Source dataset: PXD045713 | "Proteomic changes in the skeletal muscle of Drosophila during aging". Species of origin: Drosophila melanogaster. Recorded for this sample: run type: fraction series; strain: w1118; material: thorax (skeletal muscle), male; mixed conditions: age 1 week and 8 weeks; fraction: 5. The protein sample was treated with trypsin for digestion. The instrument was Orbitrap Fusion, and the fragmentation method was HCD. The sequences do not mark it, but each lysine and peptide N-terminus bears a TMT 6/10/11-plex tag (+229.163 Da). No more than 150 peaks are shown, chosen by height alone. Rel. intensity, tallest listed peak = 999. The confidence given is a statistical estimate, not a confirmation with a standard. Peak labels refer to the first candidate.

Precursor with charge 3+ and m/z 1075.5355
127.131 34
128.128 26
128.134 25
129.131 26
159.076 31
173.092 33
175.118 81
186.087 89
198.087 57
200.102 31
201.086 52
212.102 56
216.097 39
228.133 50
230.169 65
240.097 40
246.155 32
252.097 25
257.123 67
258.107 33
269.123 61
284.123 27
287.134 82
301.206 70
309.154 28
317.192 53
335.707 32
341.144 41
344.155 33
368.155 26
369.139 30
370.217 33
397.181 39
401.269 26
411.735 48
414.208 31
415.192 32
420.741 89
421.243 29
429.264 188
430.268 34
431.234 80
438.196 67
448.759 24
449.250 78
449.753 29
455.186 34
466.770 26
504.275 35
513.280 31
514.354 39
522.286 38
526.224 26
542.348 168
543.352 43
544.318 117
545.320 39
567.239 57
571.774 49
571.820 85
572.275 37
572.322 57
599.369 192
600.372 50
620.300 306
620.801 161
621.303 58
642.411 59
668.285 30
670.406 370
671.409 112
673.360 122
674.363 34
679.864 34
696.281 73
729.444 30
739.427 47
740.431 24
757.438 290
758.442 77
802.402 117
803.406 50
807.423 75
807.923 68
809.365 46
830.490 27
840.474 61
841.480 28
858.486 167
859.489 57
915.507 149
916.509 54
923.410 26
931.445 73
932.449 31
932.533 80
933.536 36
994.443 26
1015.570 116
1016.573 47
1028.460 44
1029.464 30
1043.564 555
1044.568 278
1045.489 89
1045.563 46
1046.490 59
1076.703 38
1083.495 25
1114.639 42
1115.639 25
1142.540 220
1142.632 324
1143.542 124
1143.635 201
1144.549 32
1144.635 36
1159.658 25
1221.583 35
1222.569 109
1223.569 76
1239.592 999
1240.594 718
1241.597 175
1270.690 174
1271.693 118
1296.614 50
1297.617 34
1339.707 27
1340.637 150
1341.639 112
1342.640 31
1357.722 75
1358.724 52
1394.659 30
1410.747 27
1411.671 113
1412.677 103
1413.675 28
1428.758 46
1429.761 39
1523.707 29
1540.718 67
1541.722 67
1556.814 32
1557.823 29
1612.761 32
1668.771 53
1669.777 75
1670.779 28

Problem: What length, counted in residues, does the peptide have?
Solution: Residues: 30.

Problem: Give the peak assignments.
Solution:
* 1239.592 = y11
* 1240.594 = y11+i
* 1043.564 = b9
* 670.406 = b5
* 1142.632 = b10
* 620.300 = y11^2
* 757.438 = b6
* 1044.568 = b9+i
* 1142.540 = y10
* 1143.635 = b10+i
* 599.369 = b4
* 429.264 = b2
* 1241.597 = y11+2i
* 1270.690 = b11
* 542.348 = b3
* 858.486 = b7
* 620.801 = y11^2+i
* 1340.637 = y12
* 915.507 = b8
* 1143.542 = y10+i
* 673.360 = y6
* 1271.693 = b11+i
* 802.402 = y7
* 544.318 = y5
* 1015.570 = a9
* 1411.671 = y13
* 1341.639 = y12+i
* 671.409 = b5+i
* 1222.569 = y11-17
* 1412.677 = y13+i
* 1045.489 = y9
* 186.087 = internal GQ
* 287.134 = internal TGQ
* 175.118 = y1
* 431.234 = y4
* 758.442 = b6+i
* 1223.569 = y11-17+i
* 1669.777 = y16+i
* 1357.722 = b12
* 931.445 = y8
* 696.281 = internal PPNEEE
* 301.206 = b1
* 1540.718 = y14
* 1541.722 = y14+i
* 438.196 = internal PPNE
* 257.123 = internal AQG
* 230.169 = intact tag
* 269.123 = internal TGQ-18
* 840.474 = b7-18
* 642.411 = a5
* 1046.490 = y9+i
* 621.303 = y11^2+2i
* 567.239 = internal PPNEE
* 198.087 = internal QS-18
* 859.489 = b7+i
* 212.102 = internal PN
* 916.509 = b8+i
* 1668.771 = y16
* 317.192 = y3
* 1358.724 = b12+i
* 201.086 = internal AE
* 803.406 = y7+i
* 228.133 = internal QV
* 600.372 = b4+i
* 571.774 = y10^2
* 739.427 = b6-18
* 1016.573 = a9+i
* 1045.563 = b9+2i
* 1428.758 = b13
* 1028.460 = y9-17
* 543.352 = b3+i
* 1114.639 = a10
* 341.144 = internal PNE
* 240.097 = internal GAE-18
* 545.320 = y5+i
* 216.097 = internal QS
* 514.354 = a3
* 1429.761 = b13+i
* 572.275 = y10^2+i
* 1144.635 = b10+2i
* 1221.583 = y11-18
* 674.363 = y6+i
* 430.268 = b2+i
* 127.131 = reporter
* 344.155 = internal SAQG
* 173.092 = internal AT
* 258.107 = internal GAE
* 1556.814 = b14
* 246.155 = y2
* 415.192 = internal QSAQ
* 1144.549 = y10+2i
* 200.102 = internal AQ
* 1342.640 = y12+2i
* 159.076 = internal AS
* 932.449 = y8+i
* 414.208 = y4-17
* 1394.659 = y13-17
* 729.444 = a6
* 1029.464 = y9-17+i
* 1557.823 = b14+i
* 309.154 = internal PPN
* 841.480 = b7-18+i
* 1413.675 = y13+2i
* 1670.779 = y16+2i
* 1339.707 = b12-18
* 830.490 = a7
* 1410.747 = b13-18
* 401.269 = a2
* 129.131 = reporter
* 128.128 = reporter
* 1115.639 = a10+i
* 128.134 = reporter
* 740.431 = b6-18+i

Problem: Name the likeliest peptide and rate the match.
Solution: AQLGASTGQVQSAQGAEATPPNEEELNAAR
Match confidence: very strong, 99%

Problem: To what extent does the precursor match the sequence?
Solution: The theoretical m/z is 1075.5375, which gives an error of -1.9 ppm.

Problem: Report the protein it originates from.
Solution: General vesicular transport factor p115 (p115, Q9W3N6), residues 711 to 740.